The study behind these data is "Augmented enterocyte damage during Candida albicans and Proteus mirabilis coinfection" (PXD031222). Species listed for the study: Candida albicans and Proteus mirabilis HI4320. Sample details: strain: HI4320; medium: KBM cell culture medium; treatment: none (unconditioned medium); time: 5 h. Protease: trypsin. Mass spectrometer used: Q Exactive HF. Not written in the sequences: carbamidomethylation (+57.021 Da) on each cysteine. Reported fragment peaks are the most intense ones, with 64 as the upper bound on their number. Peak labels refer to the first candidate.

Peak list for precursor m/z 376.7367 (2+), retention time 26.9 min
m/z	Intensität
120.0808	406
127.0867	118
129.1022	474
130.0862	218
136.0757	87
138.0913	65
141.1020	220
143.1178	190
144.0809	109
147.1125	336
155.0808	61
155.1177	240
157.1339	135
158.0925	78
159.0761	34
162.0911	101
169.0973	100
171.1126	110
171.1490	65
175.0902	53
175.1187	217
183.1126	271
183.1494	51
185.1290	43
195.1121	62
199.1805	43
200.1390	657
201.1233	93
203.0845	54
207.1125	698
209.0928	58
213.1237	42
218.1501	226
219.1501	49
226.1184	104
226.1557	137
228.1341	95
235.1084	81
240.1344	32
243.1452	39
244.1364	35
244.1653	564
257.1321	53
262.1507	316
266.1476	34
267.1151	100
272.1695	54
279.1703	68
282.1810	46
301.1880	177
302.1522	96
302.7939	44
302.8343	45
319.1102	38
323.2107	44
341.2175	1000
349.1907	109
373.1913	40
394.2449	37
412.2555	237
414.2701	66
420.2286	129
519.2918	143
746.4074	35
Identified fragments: b3 (341.22), a2 (200.14), y2 (244.17), y1-H2O (129.10), y1 (147.11), b4 (412.26), y1-NH3 (130.09), y2-H2O (226.16), b2 (228.13), internal IAP (282.18), b3-H2O (323.21), b4-H2O (394.24), internal APP (266.15)
Interpretation: NLIAPPK
Reliability: 0.99
Other contenders: none
Monoisotopic mass: 751.4592 Da
Precursor mass error: -0.5 ppm
Explained intensity: 40%
Observed mass: 751.459 Da